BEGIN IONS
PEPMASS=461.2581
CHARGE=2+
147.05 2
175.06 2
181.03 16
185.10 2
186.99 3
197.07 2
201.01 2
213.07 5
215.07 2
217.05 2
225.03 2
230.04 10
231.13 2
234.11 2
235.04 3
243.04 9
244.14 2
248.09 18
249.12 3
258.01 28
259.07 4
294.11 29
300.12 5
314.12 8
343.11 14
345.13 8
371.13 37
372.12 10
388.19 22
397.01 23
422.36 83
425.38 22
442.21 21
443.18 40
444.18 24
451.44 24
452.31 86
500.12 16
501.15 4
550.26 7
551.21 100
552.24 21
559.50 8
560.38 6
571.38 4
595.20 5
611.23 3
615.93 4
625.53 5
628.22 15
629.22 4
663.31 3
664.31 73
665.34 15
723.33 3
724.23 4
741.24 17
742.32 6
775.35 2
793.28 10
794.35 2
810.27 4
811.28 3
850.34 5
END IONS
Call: EQLEAGIR[Label:13C(6)] (90%) / ELKEKM[Oxidation]K (10%)
Another sequence also explains some of the peaks.
Mods: a heavy SILAC label on R8
Formula: C32[13C]6H66N12O14
Explained intensity: 65%
Bonds covered: 5 of 7
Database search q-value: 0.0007
Species: Homo sapiens
Measured neutral mass: 920.502 Da
Order not shown by the fragments: E1-Q2, A5-G6
Annotation (first sequence): {"551.21": "y(5)", "452.31": "precursor-H2O^2", "422.36": "y(4)", "664.31": "y(6)", "371.13": "b(3)", "294.11": "y(2)", "258.01": "b(2)", "552.24": "y(5) 13C", "741.24": "b(7)", "181.03": "y(1)", "500.12": "b(4)", "665.34": "y(6) 13C", "628.22": "b(6)", "343.11": "a(3)", "230.04": "a(2)", "372.12": "b(3) 13C", "742.32": "b(7) 13C", "724.23": "b(7)-NH3", "629.22": "b(6) 13C", "501.15": "b(4) 13C", "611.23": "b(6)-NH3", "723.33": "b(7)-H2O", "775.35": "y(7)-NH3"}

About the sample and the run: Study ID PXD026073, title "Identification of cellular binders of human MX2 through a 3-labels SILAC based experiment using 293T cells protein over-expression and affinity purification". Source organism: Homo sapiens. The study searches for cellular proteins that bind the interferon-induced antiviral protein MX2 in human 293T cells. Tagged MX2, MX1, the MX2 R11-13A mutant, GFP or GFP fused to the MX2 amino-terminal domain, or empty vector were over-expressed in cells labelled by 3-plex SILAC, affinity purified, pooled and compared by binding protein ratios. Conditions of this sample: strain: 293T; material: cell lysate; extract: streptavidin affinity purification. The digesting enzyme was trypsin. The instrument used was LTQ Orbitrap Velos. Fragment tolerance: 0.5 m/z.